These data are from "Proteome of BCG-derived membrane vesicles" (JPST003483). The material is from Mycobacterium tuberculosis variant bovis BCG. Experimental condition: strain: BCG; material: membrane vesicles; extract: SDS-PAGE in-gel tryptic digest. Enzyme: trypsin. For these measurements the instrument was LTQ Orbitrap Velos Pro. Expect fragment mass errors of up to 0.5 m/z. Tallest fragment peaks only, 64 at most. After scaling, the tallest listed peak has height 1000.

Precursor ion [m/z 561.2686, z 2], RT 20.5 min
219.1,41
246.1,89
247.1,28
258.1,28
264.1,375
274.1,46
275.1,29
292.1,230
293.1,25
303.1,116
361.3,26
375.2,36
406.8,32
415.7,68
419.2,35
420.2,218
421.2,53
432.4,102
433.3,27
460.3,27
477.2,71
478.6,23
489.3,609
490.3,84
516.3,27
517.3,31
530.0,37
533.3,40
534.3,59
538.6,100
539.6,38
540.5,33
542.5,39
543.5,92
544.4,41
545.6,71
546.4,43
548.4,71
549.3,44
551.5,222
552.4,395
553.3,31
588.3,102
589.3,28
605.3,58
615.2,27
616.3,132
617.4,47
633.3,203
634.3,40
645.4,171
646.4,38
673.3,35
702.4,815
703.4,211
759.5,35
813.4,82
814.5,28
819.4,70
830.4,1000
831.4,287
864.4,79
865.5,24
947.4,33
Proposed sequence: (cam)-SFQGGVGEGAR, 65% / something else, 35%
Observed mass: 1120.523 Da
Peak assignments:
219.1,41 [none]
246.1,89 [y2]
247.1,28 [none]
258.1,28 [none]
264.1,375 [a2]
274.1,46 [b2-H2O]
275.1,29 [none]
292.1,230 [b2]
293.1,25 [none]
303.1,116 [y3]
361.3,26 [none]
375.2,36 [none]
406.8,32 [none]
415.7,68 [none]
419.2,35 [none]
420.2,218 [b3]
421.2,53 [b3+i]
432.4,102 [y4]
433.3,27 [y4+i]
460.3,27 [b4-NH3]
477.2,71 [b4]
478.6,23 [none]
489.3,609 [y5]
490.3,84 [y5+i]
516.3,27 [b5-H2O]
517.3,31 [b5-NH3]
530.0,37 [none]
533.3,40 [none]
534.3,59 [b5]
538.6,100 [none]
539.6,38 [none]
540.5,33 [none]
542.5,39 [none]
543.5,92 [none]
544.4,41 [none]
545.6,71 [none]
546.4,43 [none]
548.4,71 [none]
549.3,44 [none]
551.5,222 [none]
552.4,395 [parent-H2O^2]
553.3,31 [none]
588.3,102 [y6]
589.3,28 [y6+i]
605.3,58 [a6]
615.2,27 [b6-H2O]
616.3,132 [b6-NH3]
617.4,47 [b6-NH3+i]
633.3,203 [b6]
634.3,40 [b6+i]
645.4,171 [y7]
646.4,38 [y7+i]
673.3,35 [b7-NH3]
702.4,815 [y8]
703.4,211 [y8+i]
759.5,35 [none]
813.4,82 [y9-NH3]
814.5,28 [y9-NH3+i]
819.4,70 [b8]
830.4,1000 [y9]
831.4,287 [y9+i]
864.4,79 [none]
865.5,24 [none]
947.4,33 [b10]